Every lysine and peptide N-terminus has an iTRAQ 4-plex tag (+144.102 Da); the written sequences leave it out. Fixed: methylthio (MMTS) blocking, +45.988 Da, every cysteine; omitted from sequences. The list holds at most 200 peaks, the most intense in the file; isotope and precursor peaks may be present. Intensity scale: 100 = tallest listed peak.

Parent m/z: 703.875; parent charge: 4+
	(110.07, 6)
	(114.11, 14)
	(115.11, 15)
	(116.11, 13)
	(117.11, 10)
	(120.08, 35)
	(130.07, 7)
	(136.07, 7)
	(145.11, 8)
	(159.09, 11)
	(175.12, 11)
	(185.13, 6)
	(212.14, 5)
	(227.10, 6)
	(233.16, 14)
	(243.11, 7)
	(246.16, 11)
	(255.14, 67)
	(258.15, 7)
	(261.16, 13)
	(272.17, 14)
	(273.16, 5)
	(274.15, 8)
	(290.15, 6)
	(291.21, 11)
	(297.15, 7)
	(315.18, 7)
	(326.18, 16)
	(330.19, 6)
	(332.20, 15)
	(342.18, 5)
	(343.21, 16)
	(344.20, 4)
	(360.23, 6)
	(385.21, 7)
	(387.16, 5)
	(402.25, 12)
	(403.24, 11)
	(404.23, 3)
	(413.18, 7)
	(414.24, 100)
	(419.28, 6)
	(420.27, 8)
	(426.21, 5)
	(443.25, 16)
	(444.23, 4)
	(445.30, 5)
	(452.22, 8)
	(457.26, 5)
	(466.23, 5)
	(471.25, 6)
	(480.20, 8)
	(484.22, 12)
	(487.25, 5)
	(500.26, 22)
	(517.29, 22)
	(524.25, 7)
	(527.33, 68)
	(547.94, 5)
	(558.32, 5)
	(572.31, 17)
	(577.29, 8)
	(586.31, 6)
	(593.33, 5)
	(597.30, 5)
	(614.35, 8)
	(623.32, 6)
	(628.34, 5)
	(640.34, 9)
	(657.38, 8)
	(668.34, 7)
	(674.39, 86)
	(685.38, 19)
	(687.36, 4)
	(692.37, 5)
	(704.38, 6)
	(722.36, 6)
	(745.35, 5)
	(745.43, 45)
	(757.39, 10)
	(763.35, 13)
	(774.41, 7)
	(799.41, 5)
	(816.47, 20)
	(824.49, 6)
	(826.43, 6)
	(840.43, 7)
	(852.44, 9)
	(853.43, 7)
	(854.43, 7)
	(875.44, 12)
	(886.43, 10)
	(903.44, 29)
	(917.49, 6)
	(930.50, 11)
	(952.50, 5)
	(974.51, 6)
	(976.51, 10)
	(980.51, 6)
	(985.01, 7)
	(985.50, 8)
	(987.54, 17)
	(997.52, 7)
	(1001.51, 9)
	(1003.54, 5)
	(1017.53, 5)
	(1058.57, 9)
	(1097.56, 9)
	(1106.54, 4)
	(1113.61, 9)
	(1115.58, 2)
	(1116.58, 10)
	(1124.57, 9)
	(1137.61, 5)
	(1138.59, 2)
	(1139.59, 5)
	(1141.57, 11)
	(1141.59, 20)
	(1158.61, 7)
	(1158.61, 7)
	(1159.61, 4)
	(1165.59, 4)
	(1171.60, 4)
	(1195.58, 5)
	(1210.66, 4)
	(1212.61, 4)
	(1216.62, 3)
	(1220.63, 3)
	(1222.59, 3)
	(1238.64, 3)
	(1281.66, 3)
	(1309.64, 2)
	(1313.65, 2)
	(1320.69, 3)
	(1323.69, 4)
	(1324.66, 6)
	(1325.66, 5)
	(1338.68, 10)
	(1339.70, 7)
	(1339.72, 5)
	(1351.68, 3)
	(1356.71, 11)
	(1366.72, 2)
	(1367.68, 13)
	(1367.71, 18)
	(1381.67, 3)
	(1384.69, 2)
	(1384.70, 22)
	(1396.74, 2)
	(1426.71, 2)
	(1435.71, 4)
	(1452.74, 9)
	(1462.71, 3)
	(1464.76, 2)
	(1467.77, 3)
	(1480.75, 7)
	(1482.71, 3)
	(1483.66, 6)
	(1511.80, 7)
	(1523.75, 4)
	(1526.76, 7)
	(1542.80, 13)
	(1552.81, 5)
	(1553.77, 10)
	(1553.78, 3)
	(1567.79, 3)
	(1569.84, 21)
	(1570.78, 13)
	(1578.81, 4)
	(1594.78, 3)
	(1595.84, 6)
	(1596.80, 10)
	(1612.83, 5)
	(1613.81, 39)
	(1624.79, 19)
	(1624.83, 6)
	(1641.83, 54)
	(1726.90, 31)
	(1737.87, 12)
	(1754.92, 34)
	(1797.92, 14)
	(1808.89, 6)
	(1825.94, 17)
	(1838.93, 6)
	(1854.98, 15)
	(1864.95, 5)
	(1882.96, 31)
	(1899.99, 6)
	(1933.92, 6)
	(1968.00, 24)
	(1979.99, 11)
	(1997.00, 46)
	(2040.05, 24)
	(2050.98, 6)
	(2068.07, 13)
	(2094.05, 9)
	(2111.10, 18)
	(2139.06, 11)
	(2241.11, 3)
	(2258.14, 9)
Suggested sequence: TRDWAEVRPEWALAGNAAFIAAPR (confidence 0.99)
Molecular formula: C125[13C]3H194N37[15N]O34; Cleavages seen: 21 of 23; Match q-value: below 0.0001; Residues the ladder does not order: W4-A5, V7-R8
Annotated peaks: 114.11 reporter ion | 115.11 reporter ion | 116.11 reporter ion | 117.11 reporter ion | 120.08 immonium F | 145.11 intact tag | 159.09 immonium W | 175.12 y1 | 185.13 internal AL | 227.10 internal PE | 233.16 internal FI-CO | 243.11 internal AGN | 246.16 b1 | 255.14 y2-NH3 | 261.16 internal FI | 272.17 y2 | 290.15 internal AAF | 326.18 y3-NH3 | 332.20 internal AFI | 343.21 y3 | 402.25 b2 | 413.18 internal PEW | 414.24 y4 | 452.22 b6++ | 500.26 b3-NH3 | 517.29 b3 | 527.33 y5 | 547.94 b12+++ | 597.30 internal PEWAL | 628.34 b9++ | 657.38 y6-NH3 | 668.34 internal PEWALA | 674.39 y6 | 745.43 y7 | 757.39 b5-NH3 | 774.41 b5 | 816.47 y8 | 875.44 a6 | 886.43 b6-NH3 | 903.44 b6 | 930.50 y9 | 987.54 y10 | 1058.57 y11 | 1139.59 y21-H2O++ | 1141.59 b8-NH3 | 1158.61 b8 | 1159.61 b8 iso1 | 1238.64 b9-NH3 | 1356.71 a10 | 1366.72 b10-H2O | 1367.68 b10-NH3 | 1384.70 b10 | 1553.77 b11-NH3 | 1570.78 b11 | 1624.79 b12-NH3 | 1641.83 b12 | 1737.87 b13-NH3 | 1754.92 b13 | 1808.89 b14-NH3 | 1825.94 b14 | 1864.95 b15-H2O | 1882.96 b15 | 1979.99 b16-NH3 | 1997.00 b16 | 2040.05 a17 | 2050.98 b17-NH3 | 2068.07 b17 | 2139.06 b18

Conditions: In terms of species, the sample is from Acidithiobacillus ferrooxidans ATCC 53993. The sample: strain: ATCC 53993; material: cells; itraq mix: control (114), adapted to 100 mM CdSO4 (115), 60 min shock in 75 mM CdSO4 (116). Proteins were digested with trypsin. The measurements were made on TripleTOF 5600.